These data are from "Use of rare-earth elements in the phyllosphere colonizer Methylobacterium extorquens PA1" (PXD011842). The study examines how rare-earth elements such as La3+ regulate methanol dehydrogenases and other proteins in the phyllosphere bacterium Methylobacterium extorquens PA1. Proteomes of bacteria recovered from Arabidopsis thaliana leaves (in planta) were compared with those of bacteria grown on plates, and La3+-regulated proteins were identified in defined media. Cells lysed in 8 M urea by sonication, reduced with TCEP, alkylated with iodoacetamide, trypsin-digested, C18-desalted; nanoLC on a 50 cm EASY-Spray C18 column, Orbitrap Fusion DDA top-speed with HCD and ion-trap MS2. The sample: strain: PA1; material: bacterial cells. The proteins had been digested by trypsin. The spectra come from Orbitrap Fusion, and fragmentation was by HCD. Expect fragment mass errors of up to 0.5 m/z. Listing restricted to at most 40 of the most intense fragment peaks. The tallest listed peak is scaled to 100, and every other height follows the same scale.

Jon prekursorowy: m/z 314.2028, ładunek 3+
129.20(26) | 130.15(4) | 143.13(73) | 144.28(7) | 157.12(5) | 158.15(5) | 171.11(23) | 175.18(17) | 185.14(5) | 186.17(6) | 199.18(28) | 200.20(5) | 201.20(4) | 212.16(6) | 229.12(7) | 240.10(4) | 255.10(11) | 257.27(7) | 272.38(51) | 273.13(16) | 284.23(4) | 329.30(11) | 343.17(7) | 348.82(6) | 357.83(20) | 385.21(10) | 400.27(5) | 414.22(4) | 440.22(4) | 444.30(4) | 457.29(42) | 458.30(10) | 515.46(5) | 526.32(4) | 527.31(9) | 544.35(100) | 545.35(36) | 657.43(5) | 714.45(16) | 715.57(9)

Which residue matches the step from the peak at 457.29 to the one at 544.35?
The spacing comes out at 87.06. That corresponds to serine (S), residue mass 87.03.

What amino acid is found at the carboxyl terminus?
The residue is arginine (R).

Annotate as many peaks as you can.
544.35 y5 | 457.29 y4 | 545.35 y5 isotope | 199.18 a2 or b4^2+ | 357.83 y7^2+ | 175.18 y1 | 714.45 y7 | 273.13 y5^2+ | 255.10 y2-17 | 329.30 y6^2+ | 458.30 y4 isotope | 527.31 y5-17 | 715.57 y7 isotope | 229.12 y4^2+ | 157.12 y1-18 | 400.27 y3 | 657.43 y6 | 284.23 b3 | 526.32 y5-18 | 414.22 y8^2+

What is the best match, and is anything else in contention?
LLGLSGKPR - very strong, 99%